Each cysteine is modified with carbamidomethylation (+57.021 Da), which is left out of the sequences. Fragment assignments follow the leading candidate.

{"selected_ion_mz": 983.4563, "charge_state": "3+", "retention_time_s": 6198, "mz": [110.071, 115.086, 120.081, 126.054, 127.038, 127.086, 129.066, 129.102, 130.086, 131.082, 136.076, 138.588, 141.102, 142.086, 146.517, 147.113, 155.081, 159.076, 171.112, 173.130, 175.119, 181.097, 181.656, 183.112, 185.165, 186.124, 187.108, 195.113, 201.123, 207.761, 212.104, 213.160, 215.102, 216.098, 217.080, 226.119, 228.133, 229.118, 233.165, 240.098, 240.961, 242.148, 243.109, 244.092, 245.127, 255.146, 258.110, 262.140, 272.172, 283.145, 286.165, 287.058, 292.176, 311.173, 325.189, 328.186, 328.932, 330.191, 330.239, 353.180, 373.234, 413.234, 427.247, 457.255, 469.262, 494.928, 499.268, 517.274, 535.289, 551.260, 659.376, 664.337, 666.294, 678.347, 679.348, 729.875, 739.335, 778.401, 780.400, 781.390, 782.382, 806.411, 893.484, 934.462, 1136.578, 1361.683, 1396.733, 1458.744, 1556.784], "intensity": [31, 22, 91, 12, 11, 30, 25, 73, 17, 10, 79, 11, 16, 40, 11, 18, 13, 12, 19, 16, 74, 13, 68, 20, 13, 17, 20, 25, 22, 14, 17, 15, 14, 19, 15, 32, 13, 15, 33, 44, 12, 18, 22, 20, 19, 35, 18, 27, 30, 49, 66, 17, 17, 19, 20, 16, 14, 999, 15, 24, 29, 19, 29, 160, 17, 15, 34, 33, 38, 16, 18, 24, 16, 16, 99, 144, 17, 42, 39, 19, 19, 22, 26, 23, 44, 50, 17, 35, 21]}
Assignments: 175.12 y1; 272.17 y2; 679.35 y5; 780.40 y6; 893.48 y7; 1136.58 y9; 1361.68 y11; 1458.74 y12; 729.88 y12^2; 778.40 y13^2; 255.15 y2-NH3; 666.29 b6-H2O; 283.15 a2; 216.10 int GAS; 353.18 int ASPP; 120.08 immonium F; 136.08 immonium Y
First choice: FYQASSSEMFGASPPPQNELTPFYPR
Assignment confidence: strong, 90%
Close rivals: none
Theoretical neutral mass: 2947.3487 Da | Precursor mass error: -0.6 ppm | Matched intensity: 25% | From protein: GDP-mannose 4,6-dehydratase (gmdA, P71790) | Observed mass: 2947.347 Da

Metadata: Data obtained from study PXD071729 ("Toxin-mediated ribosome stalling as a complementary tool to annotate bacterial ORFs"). Sample species: Mycobacterium tuberculosis H37Rv. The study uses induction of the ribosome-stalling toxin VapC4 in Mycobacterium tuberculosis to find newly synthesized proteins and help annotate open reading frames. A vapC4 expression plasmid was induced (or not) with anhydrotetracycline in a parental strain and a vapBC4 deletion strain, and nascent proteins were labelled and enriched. Proteins were digested with trypsin. MS used: Orbitrap Eclipse.